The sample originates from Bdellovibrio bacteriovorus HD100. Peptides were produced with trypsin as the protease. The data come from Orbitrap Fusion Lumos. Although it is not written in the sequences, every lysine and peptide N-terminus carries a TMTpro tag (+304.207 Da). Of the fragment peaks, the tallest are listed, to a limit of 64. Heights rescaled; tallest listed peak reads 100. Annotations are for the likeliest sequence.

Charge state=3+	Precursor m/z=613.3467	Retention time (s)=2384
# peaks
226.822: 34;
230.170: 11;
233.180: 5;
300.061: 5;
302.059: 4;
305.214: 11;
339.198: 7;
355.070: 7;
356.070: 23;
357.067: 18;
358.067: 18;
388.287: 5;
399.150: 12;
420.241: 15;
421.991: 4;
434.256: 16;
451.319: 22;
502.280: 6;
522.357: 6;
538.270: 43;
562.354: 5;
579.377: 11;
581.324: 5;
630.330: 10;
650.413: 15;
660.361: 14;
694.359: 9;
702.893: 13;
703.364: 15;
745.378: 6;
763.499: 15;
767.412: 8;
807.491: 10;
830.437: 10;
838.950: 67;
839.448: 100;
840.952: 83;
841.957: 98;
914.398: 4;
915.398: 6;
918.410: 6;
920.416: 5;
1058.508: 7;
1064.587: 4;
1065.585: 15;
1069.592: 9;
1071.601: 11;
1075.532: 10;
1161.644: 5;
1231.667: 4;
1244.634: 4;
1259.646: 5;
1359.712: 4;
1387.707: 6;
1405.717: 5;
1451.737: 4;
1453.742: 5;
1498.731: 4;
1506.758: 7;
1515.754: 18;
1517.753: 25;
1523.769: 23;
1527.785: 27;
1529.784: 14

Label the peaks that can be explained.
y1 = 451.319; y2 = 579.377; y3 = 650.413; y4 = 763.499; y7 = 1064.587; y8 = 1161.644; y8++ = 581.324; y10++ = 702.893; b1 = 434.256; b3++ = 339.198; b7 = 1075.532; b7++ = 538.270; b9 = 1259.646; b9++ = 630.330; b10 = 1387.707; b10++ = 694.359; y2-NH3 = 562.354; b3-NH3 = 660.361; b7-NH3 = 1058.508; a10 = 1359.712; internal-PGED = 399.150; whole tag = 305.214

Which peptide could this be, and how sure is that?
ESRPGEDIAQK
Reliability: almost certain, 99%
Alternative assignments: none

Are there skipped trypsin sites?
The peptide contains none.

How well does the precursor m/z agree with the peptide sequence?
The mass error is -0.4 ppm, as the calculated m/z is 613.3470.